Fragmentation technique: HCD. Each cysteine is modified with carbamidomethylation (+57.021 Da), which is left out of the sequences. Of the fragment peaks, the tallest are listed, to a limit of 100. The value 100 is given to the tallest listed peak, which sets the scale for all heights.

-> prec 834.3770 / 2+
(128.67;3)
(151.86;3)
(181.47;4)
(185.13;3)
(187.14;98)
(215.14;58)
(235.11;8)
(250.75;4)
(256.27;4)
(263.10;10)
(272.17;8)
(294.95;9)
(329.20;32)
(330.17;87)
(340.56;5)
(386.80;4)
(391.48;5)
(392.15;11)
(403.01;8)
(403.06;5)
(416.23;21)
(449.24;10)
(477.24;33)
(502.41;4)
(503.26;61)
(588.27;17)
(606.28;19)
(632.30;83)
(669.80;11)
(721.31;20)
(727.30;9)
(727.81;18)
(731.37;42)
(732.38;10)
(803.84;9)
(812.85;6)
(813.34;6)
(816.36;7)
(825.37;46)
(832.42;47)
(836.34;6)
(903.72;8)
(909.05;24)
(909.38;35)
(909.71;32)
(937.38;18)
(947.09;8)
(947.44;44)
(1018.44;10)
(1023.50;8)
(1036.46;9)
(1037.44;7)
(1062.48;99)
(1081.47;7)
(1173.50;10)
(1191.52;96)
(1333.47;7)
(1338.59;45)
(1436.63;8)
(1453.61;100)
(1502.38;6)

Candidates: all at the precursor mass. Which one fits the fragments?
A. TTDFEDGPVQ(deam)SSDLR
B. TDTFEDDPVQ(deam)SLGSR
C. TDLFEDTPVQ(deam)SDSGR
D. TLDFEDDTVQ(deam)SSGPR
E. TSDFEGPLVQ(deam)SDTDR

D, which is TLDFEDDTVQ(deam)SSGPR. Matches among the b and y ions: 0 for A, 0 for B, 10 for C, 22 for D and 0 for E.

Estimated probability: 0.99
Peak assignments: 187.14 [a2], 215.14 [b2], 235.11 [DF-CO internal], 263.10 [DF internal], 272.17 [y2], 329.20 [y3], 330.17 [b3], 392.15 [DFE internal], 416.23 [y4], 449.24 [a4], 477.24 [b4], 503.26 [y5], 588.27 [b5-H2O], 606.28 [b5], 632.30 [y6], 669.80 [y12++], 721.31 [b6], 727.30 [y13++], 731.37 [y7], 825.37 [p-H2O++], 832.42 [y8], 836.34 [b7], 909.38 [a8], 937.38 [b8], 947.44 [y9], 1018.44 [b9-H2O], 1036.46 [b9], 1062.48 [y10], 1173.50 [y11-H2O], 1191.52 [y11], 1338.59 [y12], 1453.61 [y13]